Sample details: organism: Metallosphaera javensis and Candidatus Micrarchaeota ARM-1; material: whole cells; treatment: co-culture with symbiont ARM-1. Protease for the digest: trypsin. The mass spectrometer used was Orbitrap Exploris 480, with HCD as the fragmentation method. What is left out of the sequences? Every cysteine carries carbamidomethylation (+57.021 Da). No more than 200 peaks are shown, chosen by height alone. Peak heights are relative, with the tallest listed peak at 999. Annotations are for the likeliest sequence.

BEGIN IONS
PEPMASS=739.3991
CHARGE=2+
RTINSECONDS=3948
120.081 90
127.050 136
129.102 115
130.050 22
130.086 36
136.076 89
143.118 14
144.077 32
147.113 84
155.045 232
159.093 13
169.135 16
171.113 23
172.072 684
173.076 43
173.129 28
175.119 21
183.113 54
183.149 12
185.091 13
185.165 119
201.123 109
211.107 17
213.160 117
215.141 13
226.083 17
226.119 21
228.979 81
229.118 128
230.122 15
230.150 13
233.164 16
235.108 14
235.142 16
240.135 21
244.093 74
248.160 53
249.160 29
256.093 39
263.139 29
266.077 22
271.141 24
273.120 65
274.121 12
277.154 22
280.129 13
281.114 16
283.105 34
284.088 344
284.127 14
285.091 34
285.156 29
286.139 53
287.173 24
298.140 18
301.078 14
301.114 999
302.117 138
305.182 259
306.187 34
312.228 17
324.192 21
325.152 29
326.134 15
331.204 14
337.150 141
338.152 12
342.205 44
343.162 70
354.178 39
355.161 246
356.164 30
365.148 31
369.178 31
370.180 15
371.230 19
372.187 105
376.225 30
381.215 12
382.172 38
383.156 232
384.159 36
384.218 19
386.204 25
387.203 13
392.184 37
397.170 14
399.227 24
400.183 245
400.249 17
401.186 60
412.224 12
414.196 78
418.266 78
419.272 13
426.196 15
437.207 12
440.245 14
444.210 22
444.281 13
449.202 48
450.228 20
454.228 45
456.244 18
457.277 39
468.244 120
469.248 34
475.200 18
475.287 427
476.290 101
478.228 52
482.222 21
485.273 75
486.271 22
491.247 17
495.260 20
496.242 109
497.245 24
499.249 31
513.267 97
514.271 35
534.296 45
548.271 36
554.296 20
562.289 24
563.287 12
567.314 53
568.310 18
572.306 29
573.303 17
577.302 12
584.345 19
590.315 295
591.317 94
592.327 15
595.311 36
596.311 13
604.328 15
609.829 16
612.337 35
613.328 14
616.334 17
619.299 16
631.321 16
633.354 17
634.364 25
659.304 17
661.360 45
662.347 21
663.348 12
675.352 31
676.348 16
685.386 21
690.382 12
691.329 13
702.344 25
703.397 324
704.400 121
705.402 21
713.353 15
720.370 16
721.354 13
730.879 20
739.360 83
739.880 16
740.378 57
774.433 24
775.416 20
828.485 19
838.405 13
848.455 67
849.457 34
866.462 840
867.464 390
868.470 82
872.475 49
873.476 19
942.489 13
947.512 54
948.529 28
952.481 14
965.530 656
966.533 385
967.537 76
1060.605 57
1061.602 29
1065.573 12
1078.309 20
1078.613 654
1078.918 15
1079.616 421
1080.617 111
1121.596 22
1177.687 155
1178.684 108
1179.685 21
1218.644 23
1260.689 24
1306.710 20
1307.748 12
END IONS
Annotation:
ion	m/z
y1 +K	147.11
y2 +T	248.16
y3 +G	305.18
y4 +L	418.27
y5 +G	475.29
y6 +D	590.32
y7 +L	703.40
y8 +Y	866.46
y9 +V	965.53
y10 +L	1078.61
y11 +V	1177.69
b2 +GN	172.07
b3 +E	301.11
b4 +V	400.18
b5 +L	513.27
b6 +V	612.34
y1-18	129.10
y1-17	130.09
y2-18	230.15
y3-18	287.17
y5-18	457.28
y6-18	572.31
y7-18	685.39
y8-18	848.46
y9-18	947.51
y10-18	1060.61
b2-17	155.05
b3-18	283.11
b3-17	284.09
b4-18	382.17
b4-17	383.16
b5-18	495.26
b5-17	496.24
b6-17	595.31
a2	144.08
a3	273.12
a4	372.19
a5	485.27
precursor-17^2	730.88
internal GL-28	143.12
internal GL	171.11
internal VL-28	185.17
internal EV-28	201.12
internal EV-18	211.11
internal VL	213.16
internal NE-18	226.08
internal EV	229.12
internal VY-28	235.14
internal NE	244.09
internal YL-28	249.16
internal VY	263.14
internal YL	277.15
internal LDG	286.14
internal VLV	312.23
internal EVL-18	324.19
internal NEV-18	325.15
internal EVL	342.21
internal NEV	343.16
internal LVY	376.23
internal YLD	392.18
internal LDGL	399.23
internal YLDG	449.20
internal NEVL	456.24
internal VYLD	491.25
Y immonium	136.08
b2+i	173.08
internal EV+i	230.12
a3+i	274.12
b3-17+i	285.09
b3+i	302.12
y3+i	306.19
b4-17+i	384.16
b4+i	401.19
y4+i	419.27
y5+i	476.29
b5-17+i	497.25
b5+i	514.27
y6+i	591.32
b6-17+i	596.31
y7+i	704.40
y7+2i	705.40
y8-18+i	849.46
y8+i	867.46
y8+2i	868.47
y9+i	966.53
y9+2i	967.54
y10-18+i	1061.60
y10+i	1079.62
y10+2i	1080.62
y11+i	1178.68
y11+2i	1179.69
Suggested sequence: GNEVLVYLDGLGTK - 0.99
PTMs: none
Monoisotopic mass: 1476.7824 Da
Precursor mass error: +0.8 ppm
Backbone bonds with an ion: 12 of 13